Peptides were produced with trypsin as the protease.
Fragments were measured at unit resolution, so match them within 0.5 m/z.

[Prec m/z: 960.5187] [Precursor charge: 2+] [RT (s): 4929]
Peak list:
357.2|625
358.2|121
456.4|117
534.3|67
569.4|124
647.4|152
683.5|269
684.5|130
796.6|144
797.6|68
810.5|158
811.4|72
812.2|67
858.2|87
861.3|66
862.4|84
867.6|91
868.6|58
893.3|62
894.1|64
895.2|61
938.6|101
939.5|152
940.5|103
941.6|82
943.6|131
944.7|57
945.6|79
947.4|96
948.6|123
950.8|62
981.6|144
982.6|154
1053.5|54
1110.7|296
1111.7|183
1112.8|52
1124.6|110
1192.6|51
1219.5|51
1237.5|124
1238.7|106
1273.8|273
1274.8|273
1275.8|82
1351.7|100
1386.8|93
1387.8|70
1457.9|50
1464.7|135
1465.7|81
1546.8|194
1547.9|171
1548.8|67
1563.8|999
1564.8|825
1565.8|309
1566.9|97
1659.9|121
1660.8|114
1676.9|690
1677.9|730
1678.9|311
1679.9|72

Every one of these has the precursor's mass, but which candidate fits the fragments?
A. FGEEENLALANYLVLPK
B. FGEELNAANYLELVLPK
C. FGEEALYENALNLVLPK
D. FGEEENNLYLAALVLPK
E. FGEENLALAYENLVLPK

C, namely FGEEALYENALNLVLPK. Series b and y, matched ions: 9 for A, 10 for B, 23 for C, 9 for D and 13 for E.

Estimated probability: 90%
Explained peaks:
* 1563.8 = b(14)
* 1564.8 = b(14) 13C
* 1677.9 = b(15) 13C
* 1676.9 = b(15)
* 357.2 = y(3)
* 1110.7 = y(10)
* 1273.8 = y(11)
* 1274.8 = y(11) 13C
* 683.5 = y(6)
* 1546.8 = b(14)-17
* 1111.7 = y(10) 13C
* 1547.9 = b(14)-17 13C
* 810.5 = b(7)
* 939.5 = b(8)
* 647.4 = b(6)
* 796.6 = y(7)
* 981.6 = y(9)
* 1464.7 = b(13)
* 684.5 = y(6) 13C
* 569.4 = y(5)
* 1237.5 = b(11)
* 1659.9 = b(15)-17
* 358.2 = y(3) 13C
* 456.4 = y(4)
* 1660.8 = b(15)-17 13C
* 1124.6 = b(10)
* 1238.7 = b(11) 13C
* 940.5 = b(8) 13C
* 1351.7 = b(12)
* 1386.8 = y(12)
* 867.6 = y(8)
* 1465.7 = b(13) 13C
* 811.4 = b(7) 13C
* 1387.8 = y(12) 13C
* 797.6 = y(7) 13C
* 534.3 = b(5)
* 868.6 = y(8) 13C
* 1053.5 = b(9)
* 1219.5 = b(11)-18
* 1457.9 = y(13)